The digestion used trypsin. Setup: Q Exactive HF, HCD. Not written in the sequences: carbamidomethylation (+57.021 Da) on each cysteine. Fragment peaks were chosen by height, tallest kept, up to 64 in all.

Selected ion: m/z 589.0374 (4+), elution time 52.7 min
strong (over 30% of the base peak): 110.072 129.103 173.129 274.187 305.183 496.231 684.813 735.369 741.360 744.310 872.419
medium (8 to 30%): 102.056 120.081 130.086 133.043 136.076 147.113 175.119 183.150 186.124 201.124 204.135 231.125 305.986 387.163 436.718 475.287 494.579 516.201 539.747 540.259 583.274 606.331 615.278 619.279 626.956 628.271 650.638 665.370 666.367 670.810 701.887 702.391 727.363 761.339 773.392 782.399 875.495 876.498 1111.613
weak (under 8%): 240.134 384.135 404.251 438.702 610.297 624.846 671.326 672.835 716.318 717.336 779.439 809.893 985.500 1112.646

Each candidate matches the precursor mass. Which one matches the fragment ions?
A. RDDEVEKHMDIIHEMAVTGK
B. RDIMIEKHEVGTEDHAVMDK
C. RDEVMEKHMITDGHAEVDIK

Answer: A

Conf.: 99%
Fragment annotation: immonium E at 102.056, immonium H at 110.072, y1-H2O at 129.103, y1-NH3 at 130.086, y1 at 147.113, VT-CO internal at 173.129, y2-H2O at 186.124, VT internal at 201.124, y2 at 204.135, y3 at 305.183, HMD internal at 384.135, b3 at 387.163, y4 at 404.251, b7^2 at 436.718, y5 at 475.287, b12^3 at 494.579, b8-H2O^2 at 496.231, b4 at 516.201, b13^3 at 540.259, b14^3 at 583.274, y6 at 606.331, b5 at 615.278, b15^3 at 626.956, b10^2 at 628.271, b16^3 at 650.638, y12^2 at 672.835, b11^2 at 684.813, a6 at 716.318, b18^3 at 717.336, y7 at 735.369, b12^2 at 741.360, b6 at 744.310, b13^2 at 809.893, b7 at 872.419, y9 at 985.500